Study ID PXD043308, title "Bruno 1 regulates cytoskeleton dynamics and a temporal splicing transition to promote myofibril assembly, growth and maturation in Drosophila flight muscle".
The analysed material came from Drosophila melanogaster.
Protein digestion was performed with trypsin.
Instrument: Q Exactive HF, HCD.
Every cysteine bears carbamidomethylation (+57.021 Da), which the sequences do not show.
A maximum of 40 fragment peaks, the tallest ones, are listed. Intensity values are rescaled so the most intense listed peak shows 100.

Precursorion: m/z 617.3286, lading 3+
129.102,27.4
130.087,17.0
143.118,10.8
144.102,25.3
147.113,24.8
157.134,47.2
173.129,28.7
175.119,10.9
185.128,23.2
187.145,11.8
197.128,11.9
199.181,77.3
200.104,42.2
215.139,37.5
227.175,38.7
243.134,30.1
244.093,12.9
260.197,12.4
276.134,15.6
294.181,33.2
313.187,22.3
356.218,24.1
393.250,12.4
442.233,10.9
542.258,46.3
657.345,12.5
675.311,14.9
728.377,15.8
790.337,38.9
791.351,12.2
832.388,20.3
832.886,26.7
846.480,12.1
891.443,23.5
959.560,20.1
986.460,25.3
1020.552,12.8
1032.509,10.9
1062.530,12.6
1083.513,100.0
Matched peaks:
* 147.113 = y_1 +K
* 294.181 = y_2 +F
* 986.460 = y_8
* 1083.513 = y_9 +P
* 542.258 = y_9²⁺
* 227.175 = b_2 +LL
* 356.218 = b_3 +E
* 129.102 = y_1-H2O
* 130.087 = y_1-NH3
* 199.181 = a_2
* 313.187 = internal-IAQ
* 442.233 = internal-EIAQ
* 675.311 = internal-PPEHVD
Call: LLEIAQVPPEHVDDFK - fairly high, 90%
Formula: C85H132N20O26 | Bond coverage: 6 of 15 | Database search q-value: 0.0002 | Observed mass: 1848.964 Da | Order taken from the database: I4-V7, P9-D14